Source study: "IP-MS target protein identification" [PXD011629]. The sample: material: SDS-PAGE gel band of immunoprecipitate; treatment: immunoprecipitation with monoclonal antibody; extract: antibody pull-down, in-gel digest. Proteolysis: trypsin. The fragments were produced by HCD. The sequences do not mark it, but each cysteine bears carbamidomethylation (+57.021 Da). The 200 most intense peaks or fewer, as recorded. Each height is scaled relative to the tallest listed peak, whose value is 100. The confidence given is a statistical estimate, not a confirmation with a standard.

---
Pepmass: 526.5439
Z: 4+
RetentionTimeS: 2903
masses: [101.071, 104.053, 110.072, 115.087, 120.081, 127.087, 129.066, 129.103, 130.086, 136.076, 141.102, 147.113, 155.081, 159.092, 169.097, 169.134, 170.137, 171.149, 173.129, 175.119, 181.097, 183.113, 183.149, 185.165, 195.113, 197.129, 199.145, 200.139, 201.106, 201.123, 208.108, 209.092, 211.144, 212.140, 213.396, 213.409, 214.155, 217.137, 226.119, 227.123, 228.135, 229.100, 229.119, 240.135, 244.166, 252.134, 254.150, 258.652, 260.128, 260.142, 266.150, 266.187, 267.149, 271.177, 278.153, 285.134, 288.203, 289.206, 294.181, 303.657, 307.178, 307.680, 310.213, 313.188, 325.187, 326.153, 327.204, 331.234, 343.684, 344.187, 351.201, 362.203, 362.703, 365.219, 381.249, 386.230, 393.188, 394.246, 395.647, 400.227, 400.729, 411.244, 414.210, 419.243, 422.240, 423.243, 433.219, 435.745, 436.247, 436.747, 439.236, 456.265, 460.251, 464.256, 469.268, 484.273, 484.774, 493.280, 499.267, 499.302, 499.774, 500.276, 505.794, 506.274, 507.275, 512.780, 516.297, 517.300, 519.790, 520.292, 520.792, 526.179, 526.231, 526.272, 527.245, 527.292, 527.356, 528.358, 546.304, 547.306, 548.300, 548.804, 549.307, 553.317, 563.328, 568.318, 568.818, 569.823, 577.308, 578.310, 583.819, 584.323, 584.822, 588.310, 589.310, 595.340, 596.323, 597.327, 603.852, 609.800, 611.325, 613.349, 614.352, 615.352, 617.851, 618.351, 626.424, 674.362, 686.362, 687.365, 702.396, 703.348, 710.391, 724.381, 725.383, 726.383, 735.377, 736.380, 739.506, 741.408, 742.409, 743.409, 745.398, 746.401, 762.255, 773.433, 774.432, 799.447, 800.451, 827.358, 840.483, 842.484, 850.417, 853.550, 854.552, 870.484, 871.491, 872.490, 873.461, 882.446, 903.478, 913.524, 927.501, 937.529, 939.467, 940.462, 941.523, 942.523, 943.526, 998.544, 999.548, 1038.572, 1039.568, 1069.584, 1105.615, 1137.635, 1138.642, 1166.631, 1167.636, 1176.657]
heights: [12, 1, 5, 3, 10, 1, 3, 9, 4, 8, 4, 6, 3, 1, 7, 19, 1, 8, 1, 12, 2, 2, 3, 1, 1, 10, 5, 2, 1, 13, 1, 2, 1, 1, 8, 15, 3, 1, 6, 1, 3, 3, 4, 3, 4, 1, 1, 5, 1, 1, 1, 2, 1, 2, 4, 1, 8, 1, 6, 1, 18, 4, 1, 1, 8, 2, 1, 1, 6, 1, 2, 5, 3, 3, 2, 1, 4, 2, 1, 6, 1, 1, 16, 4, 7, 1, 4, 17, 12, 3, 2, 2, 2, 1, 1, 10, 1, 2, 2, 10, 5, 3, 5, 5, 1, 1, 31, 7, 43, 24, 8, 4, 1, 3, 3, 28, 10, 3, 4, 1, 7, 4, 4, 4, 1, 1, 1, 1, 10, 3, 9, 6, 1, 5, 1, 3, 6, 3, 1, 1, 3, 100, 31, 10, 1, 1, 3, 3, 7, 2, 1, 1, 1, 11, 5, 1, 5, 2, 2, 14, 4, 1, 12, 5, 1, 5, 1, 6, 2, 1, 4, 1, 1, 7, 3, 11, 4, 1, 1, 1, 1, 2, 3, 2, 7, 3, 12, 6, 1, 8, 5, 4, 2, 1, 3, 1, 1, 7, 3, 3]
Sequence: AGPPVPASHIAPAPVQPPMIR
Assignment confidence: very strong, 99%
Formula: C96H155N27O24S; Matched intensity: 49%; Bonds covered: 14 of 20; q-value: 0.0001; Species: Homo sapiens; Neutral mass: 2102.146 Da; Stretches of unproven order: A1-G2, P4-V5, P6-I10
Explained peaks:
101.071: a_2
104.053: imm M
110.072: imm H
127.087: internal GP-CO
129.066: b_2
141.102: internal PA-CO
155.081: internal GP
169.097: internal PA
169.134: internal PV-CO
170.137: internal PV-CO isotope
175.119: y_1
195.113: internal PP
197.129: internal PV
200.139: internal VQ-CO
201.106: internal PM-CO
208.108: b_3-H2O
226.119: b_3
227.123: b_3 isotope
228.135: internal VQ
229.100: internal PM
240.135: internal APA
252.134: internal GPP
258.652: y_4++
266.150: internal PAP
271.177: y_2-NH3
288.203: y_2
289.206: y_2 isotope
294.181: internal PPV
307.178: y_5++
307.680: y_5++ isotope
325.187: internal PVQ
326.153: internal PPM
351.201: internal GPPV
365.219: internal PVPA
393.188: internal PASH
394.246: a_5
419.243: y_3
422.240: b_5
423.243: b_5 isotope
439.236: internal PPMI
464.256: b_10++
469.268: y_8++
493.280: internal PAPVQ
499.267: y_4-NH3
499.774: b_11++
500.276: b_11++ isotope
506.274: internal PASHI
507.275: internal PASHI isotope
516.297: y_4
517.300: y_4 isotope
548.300: b_12++
548.804: b_12++ isotope
549.307: internal PPVPAS
553.317: y_10++
577.308: internal PASHIA
578.310: internal PASHIA isotope
583.819: b_13++
584.323: b_13++ isotope
584.822: b_13++ 2nd isotope
589.310: internal PVPASH
596.323: y_5-NH3
597.327: y_5-NH3 isotope
613.349: y_5
614.352: y_5 isotope
615.352: y_5 2nd isotope
724.381: y_6-NH3
725.383: y_6-NH3 isotope
726.383: y_6-NH3 2nd isotope
741.408: y_6
742.409: y_6 isotope
743.409: y_6 2nd isotope
840.483: y_7
927.501: b_10
937.529: y_8
998.544: b_11
999.548: b_11 isotope
1105.615: y_10
1138.642: a_13
1166.631: b_13
1167.636: b_13 isotope
1176.657: y_11